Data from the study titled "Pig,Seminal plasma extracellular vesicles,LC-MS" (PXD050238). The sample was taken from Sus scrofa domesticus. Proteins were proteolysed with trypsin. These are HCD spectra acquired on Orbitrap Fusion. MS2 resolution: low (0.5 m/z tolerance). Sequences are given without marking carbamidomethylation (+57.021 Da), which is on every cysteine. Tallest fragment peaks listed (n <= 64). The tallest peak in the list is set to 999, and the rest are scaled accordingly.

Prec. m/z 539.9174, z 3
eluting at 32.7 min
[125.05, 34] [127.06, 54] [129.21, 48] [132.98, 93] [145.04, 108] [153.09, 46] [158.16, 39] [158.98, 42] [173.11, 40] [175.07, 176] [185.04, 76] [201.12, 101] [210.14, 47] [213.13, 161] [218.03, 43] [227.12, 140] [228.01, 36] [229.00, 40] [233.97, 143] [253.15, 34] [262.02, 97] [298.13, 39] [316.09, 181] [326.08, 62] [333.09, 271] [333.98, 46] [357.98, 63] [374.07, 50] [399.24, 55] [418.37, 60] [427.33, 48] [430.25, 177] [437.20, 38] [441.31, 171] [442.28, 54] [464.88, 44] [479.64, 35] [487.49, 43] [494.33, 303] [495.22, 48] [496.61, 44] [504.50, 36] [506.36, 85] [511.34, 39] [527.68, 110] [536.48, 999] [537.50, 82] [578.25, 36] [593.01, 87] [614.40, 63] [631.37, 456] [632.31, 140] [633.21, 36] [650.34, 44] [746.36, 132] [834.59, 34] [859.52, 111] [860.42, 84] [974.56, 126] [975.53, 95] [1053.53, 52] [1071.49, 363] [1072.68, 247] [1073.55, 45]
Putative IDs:
  TCGDIPDLDHGYVR, 0.99
PTMs: only the fixed ones
Chemical formula: C68H104N20O24S
Calculated monoisotopic mass: 1616.7253 Da
Precursor error: +3.1 ppm
Intensity explained: 61%
Bond coverage: 12 of 13
Observed mass: 1616.730 Da
Fragment assignments:
[125.05, 34] [unknown] [127.06, 54] [unknown] [129.21, 48] [unknown] [132.98, 93] [unknown] [145.04, 108] [unknown] [153.09, 46] [unknown] [158.16, 39] [y(1)-17] [158.98, 42] [unknown] [173.11, 40] [unknown] [175.07, 176] [y(1)] [185.04, 76] [unknown] [201.12, 101] [unknown] [210.14, 47] [unknown] [213.13, 161] [unknown] [218.03, 43] [unknown] [227.12, 140] [unknown] [228.01, 36] [unknown] [229.00, 40] [unknown] [233.97, 143] [a(2)] [253.15, 34] [unknown] [262.02, 97] [b(2)] [298.13, 39] [unknown] [316.09, 181] [y(5)^2] [326.08, 62] [unknown] [333.09, 271] [unknown] [333.98, 46] [unknown] [357.98, 63] [unknown] [374.07, 50] [unknown] [399.24, 55] [unknown] [418.37, 60] [unknown] [427.33, 48] [unknown] [430.25, 177] [y(7)^2] [437.20, 38] [y(3)] [441.31, 171] [unknown] [442.28, 54] [unknown] [464.88, 44] [unknown] [479.64, 35] [unknown] [487.49, 43] [unknown] [494.33, 303] [y(4)] [495.22, 48] [y(4) iso1] [496.61, 44] [unknown] [504.50, 36] [unknown] [506.36, 85] [y(13)^3] [511.34, 39] [unknown] [527.68, 110] [unknown] [536.48, 999] [y(9)^2] [537.50, 82] [unknown] [578.25, 36] [unknown] [593.01, 87] [y(10)^2] [614.40, 63] [y(5)-17] [631.37, 456] [y(5)] [632.31, 140] [y(5) iso1] [633.21, 36] [unknown] [650.34, 44] [y(11)^2] [746.36, 132] [y(6)] [834.59, 34] [unknown] [859.52, 111] [y(7)] [860.42, 84] [unknown] [974.56, 126] [y(8)] [975.53, 95] [y(8) iso1] [1053.53, 52] [y(9)-18] [1071.49, 363] [y(9)] [1072.68, 247] [y(9) iso1] [1073.55, 45] [unknown]